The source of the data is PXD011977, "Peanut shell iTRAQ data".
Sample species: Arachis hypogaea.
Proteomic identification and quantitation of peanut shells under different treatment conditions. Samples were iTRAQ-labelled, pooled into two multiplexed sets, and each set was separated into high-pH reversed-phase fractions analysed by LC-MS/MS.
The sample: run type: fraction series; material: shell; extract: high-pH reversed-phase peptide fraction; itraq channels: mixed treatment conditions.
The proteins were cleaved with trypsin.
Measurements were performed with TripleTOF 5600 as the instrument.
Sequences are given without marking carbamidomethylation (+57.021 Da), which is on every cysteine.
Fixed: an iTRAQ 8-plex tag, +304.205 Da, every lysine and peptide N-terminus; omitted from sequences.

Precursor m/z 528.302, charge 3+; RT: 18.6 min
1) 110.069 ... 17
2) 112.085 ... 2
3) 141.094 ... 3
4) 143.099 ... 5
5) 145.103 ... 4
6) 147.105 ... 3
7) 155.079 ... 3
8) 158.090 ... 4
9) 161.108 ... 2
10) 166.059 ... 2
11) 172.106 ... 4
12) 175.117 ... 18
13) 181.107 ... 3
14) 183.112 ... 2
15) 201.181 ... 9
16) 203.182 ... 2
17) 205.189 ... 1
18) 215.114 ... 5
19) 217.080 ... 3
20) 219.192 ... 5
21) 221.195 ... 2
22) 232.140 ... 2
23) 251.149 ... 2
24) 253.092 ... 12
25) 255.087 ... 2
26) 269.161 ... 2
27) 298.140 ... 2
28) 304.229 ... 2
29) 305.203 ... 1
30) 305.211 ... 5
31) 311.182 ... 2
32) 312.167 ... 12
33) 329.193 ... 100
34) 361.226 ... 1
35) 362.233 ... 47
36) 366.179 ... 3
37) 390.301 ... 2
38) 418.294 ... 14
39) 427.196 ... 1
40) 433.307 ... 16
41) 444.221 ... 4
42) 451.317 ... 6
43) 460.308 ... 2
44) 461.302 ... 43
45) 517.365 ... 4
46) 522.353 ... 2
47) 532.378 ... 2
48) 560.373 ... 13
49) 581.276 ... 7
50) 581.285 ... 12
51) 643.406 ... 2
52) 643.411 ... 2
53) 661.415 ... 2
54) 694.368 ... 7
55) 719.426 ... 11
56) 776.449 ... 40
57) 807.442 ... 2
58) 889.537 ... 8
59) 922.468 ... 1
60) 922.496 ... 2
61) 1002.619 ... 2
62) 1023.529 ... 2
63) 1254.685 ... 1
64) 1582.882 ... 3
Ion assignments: y1 +R 175.117, y2 +G 232.140, y3 +P 329.193, y4 +D 444.221, y5 +H 581.276, y6 +I 694.368, y7 +I 807.442, y8 +D 922.468, y9 +T 1023.529, b1 +G 362.233, b2 +V 461.302, b3 +V 560.373, b4 +T 661.415, b5 +D 776.449, b6 +I 889.537, b7 +I 1002.619, b9 +HD 1254.685, y1-NH3 158.090, y2-NH3 215.114, y3-H2O 311.182, y3-NH3 312.167, y4-NH3 427.196, b4-H2O 643.406, a2 433.307, a3 532.378, precursor 1582.882, int. TD 217.080, int. IH 251.149, int. HD 253.092, int. IHD 366.179, imm(H) 110.069, tag ion 305.211
Suggested sequence: GVVTDIIHDPGR (0.99)
Molecular formula: C62[13C]7H115N20[15N]O21
Cleavages seen: 11 of 11